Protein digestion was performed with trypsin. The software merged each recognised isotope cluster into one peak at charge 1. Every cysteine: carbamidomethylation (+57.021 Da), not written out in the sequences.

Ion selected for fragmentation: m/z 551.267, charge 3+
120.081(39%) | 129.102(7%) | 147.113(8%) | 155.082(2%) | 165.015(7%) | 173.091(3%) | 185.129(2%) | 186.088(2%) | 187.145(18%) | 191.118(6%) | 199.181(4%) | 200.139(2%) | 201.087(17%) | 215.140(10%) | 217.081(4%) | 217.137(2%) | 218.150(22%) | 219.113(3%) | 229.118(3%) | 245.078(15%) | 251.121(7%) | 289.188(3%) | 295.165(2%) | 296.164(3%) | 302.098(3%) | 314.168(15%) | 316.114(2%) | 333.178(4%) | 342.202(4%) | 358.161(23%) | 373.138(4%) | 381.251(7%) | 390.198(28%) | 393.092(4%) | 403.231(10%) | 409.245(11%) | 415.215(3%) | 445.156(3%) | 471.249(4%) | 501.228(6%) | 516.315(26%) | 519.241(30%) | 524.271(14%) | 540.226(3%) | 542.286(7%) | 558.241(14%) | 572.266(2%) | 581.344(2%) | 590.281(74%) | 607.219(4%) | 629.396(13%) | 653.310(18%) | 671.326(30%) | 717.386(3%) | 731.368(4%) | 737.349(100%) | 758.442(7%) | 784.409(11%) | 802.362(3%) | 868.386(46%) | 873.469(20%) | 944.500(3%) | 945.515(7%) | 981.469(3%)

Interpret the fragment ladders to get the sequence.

Precursor m/z 551.267 at 3+ works out to 1650.779 Da neutral mass.

y series, C-terminal end first, starting from the mass of water plus a proton (19.018):
y1 147.113: +128.095 = K
y2 218.150: +71.037 = A
y3 333.178: +115.028 = D
y4 390.198: +57.020 = G
y5 519.241: +129.043 = E
y6 590.281: +71.040 = A
y7 737.349: +147.068 = F
y8 868.386: +131.037 = M
y9 981.469: +113.083 = L/I
End of the y ladder to MH+: 670.32 = an unassigned stretch

From the N-terminus, the b series, with one proton (1.007) as its origin:
b2 201.087: +200.080 = a gap that may be A + E (this step gives no order)
b3 314.168: +113.081 = L/I
b5 542.286: +228.118 = a gap that may be D + L/I, or E + V (this step gives no order)
b6 671.326: +129.040 = E
b7 784.409: +113.083 = L/I

That gives (200.080 Da)L(228.118 Da)ELMFAEGDAK; these steps do not settle the rest. L stands for leucine or isoleucine, which have the same mass.

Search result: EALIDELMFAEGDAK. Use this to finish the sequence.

200.080: EA, 200.080 by calculation
228.118: ID, 228.111 by calculation
Its calculated mass is 1650.781 Da, and the precursor gives 1650.779.

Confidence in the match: 0.99
Matched peaks:
y7	737.35
y6	590.28
y8	868.39
immonium F	120.08
y5	519.24
b6	671.33
y4	390.20
internal-IDE	358.16
y2	218.15
b6-H2O	653.31
b2	201.09
internal-DE	245.08
b3	314.17
b5-H2O	524.27
b4-H2O	409.25
b7	784.41
y1	147.11
b5	542.29
y1-H2O	129.10
y5-H2O²⁺	251.12
internal-FA-CO	191.12
y5-H2O	501.23
internal-LID	342.20
internal-AEGD	373.14
internal-DE-CO	217.08
y3	333.18
y9	981.47
internal-EGD	302.10
a2	173.09
internal-ID	229.12
internal-FA	219.11
b3-H2O	296.16
y6-H2O	572.27
y2-H2O	200.14
internal-AL	185.13